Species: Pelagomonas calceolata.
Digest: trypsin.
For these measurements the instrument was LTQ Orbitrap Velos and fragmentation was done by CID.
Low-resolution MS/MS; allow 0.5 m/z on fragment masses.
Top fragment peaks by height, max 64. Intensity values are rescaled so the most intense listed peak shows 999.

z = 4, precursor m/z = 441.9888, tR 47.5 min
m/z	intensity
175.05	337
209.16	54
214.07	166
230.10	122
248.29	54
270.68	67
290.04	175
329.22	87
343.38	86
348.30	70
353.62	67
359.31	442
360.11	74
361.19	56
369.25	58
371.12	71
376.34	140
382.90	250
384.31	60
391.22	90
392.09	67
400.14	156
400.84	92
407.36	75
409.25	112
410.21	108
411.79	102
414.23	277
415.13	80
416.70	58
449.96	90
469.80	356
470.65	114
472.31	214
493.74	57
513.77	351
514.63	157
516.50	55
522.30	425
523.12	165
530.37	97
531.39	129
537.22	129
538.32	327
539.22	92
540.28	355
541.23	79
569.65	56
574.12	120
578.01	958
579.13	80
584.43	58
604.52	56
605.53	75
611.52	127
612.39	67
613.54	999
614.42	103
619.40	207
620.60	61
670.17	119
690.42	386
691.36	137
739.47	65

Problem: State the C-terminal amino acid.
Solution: Arginine, written R.

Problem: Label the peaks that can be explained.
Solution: b9^2 = 613.54 | b8^2 = 578.01 | b1 = 359.31 | b4 = 690.42 | y8^2 or y12^3 = 469.80 | y4 = 540.28 | b7^2 = 513.77 | y1 = 175.05 | y9^2 = 538.32 | b5^2 = 414.23 | b2 = 472.31 | b3 = 619.40 | y2 or y7^3 = 290.04 | y3^2 = 214.07 | b4 M+1 = 691.36 | y5 = 611.52 | y10^2 = 574.12 | b10^2 = 670.17 | y3-18 = 409.25 | b6^2 = 449.96 | y4 M+1 = 541.23 | y5 M+1 = 612.39 | y4^2 = 270.68 | y6 = 739.47 | b3 M+1 = 620.60

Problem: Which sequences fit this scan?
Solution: [TMT6plex]-ELFAHAQQALHDR
Confidence in the match: 99%
Alternatives: -